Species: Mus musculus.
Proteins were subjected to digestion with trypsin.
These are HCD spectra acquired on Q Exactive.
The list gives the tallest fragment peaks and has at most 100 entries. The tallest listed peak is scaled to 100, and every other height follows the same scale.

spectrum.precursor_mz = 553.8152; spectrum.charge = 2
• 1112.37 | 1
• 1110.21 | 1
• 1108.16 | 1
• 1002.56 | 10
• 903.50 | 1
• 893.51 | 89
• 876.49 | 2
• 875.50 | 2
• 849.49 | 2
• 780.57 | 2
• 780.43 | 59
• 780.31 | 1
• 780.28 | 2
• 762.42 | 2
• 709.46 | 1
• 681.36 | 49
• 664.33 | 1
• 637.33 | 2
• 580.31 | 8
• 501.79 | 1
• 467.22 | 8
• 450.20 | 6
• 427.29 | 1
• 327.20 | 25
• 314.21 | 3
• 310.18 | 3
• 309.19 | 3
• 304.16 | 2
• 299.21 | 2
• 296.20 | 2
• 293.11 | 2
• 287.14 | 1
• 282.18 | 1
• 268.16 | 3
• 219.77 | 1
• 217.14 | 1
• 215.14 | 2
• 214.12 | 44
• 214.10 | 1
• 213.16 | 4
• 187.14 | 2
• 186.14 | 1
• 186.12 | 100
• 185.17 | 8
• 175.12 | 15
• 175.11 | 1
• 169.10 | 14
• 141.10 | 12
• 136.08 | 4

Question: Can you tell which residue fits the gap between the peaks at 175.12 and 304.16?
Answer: gap=129.04; residue=glutamate (E); residue mass=129.04

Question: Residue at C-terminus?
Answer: Arginine (R)

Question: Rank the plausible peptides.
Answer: NVLVTLYER - 0.99

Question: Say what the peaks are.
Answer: a2 (186.12) | y7 (893.51) | y6 (780.43) | y5 (681.36) | b2 (214.12) | b3 (327.20) | y1 (175.12) | internal-VL-CO (185.17) | y3 (467.22) | y4 (580.31) | y3-NH3 (450.20) | internal-VL (213.16) | imm(Y) (136.08) | b3-H2O (309.19) | b3-NH3 (310.18) | internal-LVT (314.21) | internal-YE (293.11) | internal-LVT-H2O (296.20) | y7-H2O (875.50) | internal-TL-CO (187.14) | a3 (299.21) | y2 (304.16) | y7-NH3 (876.49) | y6-H2O (762.42) | internal-TL (215.14) | y2-NH3 (287.14) | y5-NH3 (664.33) | internal-LVTL (427.29)

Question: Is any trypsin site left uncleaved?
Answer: It has none.

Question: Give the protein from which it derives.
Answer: SPARC (Sparc, P07214), residues 172 to 180.

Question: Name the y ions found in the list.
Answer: y1, y2, y3, y4, y5, y6 and y7.

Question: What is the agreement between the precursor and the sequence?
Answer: Calculated m/z: 553.8139; error: +2.4 ppm.